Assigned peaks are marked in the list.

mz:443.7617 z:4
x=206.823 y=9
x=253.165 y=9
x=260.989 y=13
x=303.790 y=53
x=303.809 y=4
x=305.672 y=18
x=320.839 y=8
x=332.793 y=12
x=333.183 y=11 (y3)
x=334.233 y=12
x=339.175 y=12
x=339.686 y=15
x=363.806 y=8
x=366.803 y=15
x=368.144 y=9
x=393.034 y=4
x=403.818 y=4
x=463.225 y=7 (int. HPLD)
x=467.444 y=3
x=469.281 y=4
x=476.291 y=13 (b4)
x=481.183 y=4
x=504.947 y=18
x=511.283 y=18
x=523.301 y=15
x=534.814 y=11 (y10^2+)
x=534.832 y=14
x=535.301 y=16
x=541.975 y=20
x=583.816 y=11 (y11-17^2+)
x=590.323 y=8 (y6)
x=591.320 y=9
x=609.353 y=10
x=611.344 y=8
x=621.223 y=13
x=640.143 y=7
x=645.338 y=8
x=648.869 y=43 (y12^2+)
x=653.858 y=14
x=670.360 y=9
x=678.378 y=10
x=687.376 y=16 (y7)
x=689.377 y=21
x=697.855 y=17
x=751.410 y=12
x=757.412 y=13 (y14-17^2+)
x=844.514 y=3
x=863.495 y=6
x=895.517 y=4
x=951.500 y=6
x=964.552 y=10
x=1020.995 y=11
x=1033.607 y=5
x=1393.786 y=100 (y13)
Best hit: IKHPLDKPRPTGVTGR
Reliability: fairly confident
Runners-up: none in contention
Mods: none; Elemental formula: C78H134N26O21; Precursor error: -2.2 ppm; Share of listed intensity explained: 32%; From protein: DNA topoisomerase 4 subunit A (parC, O54478); Residues: 490-505; Taxon: Caulobacter vibrioides; Measured neutral mass: 1771.018 Da; Residues whose order the peaks leave open: I1-H3, L5-D6, K7-R9, T11-V13, T14-R16

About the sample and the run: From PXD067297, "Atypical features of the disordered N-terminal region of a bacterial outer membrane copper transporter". Taxon: Caulobacter vibrioides NA1000. The sample: strain: NA1000; medium: PYE. For digestion, trypsin was used. What were the spectra measured on? timsTOF Pro.